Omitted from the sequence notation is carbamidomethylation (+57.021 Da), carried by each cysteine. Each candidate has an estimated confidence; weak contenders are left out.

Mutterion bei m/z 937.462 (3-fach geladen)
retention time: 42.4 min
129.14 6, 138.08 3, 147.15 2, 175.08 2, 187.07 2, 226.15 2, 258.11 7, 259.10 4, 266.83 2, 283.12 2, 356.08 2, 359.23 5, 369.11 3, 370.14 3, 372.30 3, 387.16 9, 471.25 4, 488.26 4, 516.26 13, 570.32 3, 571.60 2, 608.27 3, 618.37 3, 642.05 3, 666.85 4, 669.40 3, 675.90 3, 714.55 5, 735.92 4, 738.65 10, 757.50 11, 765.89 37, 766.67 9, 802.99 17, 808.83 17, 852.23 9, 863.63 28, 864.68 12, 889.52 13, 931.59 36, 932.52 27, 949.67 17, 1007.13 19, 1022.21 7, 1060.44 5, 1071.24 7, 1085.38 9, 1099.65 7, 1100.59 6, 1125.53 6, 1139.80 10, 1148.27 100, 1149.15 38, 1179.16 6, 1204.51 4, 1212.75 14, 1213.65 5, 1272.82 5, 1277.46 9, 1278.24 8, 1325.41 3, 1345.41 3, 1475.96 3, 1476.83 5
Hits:
#1 SGLEEPGKDGDGQTLANGLGPVGESNRR [90%]
Modified residues: none | Theoretical neutral mass: 2809.3591 Da | Bond coverage: 11 of 27 | Taxon: Mus musculus
Matched peaks:
129.14 6 "?", 138.08 3 "?", 147.15 2 "?", 175.08 2 "y1", 187.07 2 "?", 226.15 2 "?", 258.11 7 "b3", 259.10 4 "?", 266.83 2 "y4^2+", 283.12 2 "?", 356.08 2 "?", 359.23 5 "?", 369.11 3 "b4-18", 370.14 3 "?", 372.30 3 "?", 387.16 9 "b4", 471.25 4 "?", 488.26 4 "?", 516.26 13 "b5", 570.32 3 "?", 571.60 2 "?", 608.27 3 "?", 618.37 3 "?", 642.05 3 "?", 666.85 4 "?", 669.40 3 "?", 675.90 3 "?", 714.55 5 "y21^3+", 735.92 4 "?", 738.65 10 "?", 757.50 11 "?", 765.89 37 "y23^3+", 766.67 9 "?", 802.99 17 "?", 808.83 17 "y24^3+", 852.23 9 "?", 863.63 28 "y17^2+", 864.68 12 "?", 889.52 13 "y26^3+", 931.59 36 "precursor-18^3+", 932.52 27 "?", 949.67 17 "y19^2+", 1007.13 19 "y20^2+", 1022.21 7 "?", 1060.44 5 "?", 1071.24 7 "y21^2+", 1085.38 9 "b11", 1099.65 7 "y22^2+", 1100.59 6 "?", 1125.53 6 "b12-17", 1139.80 10 "b24^2+ or y23-17^2+", 1148.27 100 "y23^2+", 1149.15 38 "?", 1179.16 6 "?", 1204.51 4 "?", 1212.75 14 "y24^2+", 1213.65 5 "?", 1272.82 5 "?", 1277.46 9 "y25^2+", 1278.24 8 "?", 1325.41 3 "?", 1345.41 3 "?", 1475.96 3 "?", 1476.83 5 "?"

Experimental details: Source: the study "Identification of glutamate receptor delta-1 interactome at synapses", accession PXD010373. Sample source (organism): Mus musculus. Digestion enzyme: trypsin. Data were collected with HCD fragmentation on Orbitrap Fusion Lumos. MS2 resolution: low (0.5 m/z tolerance).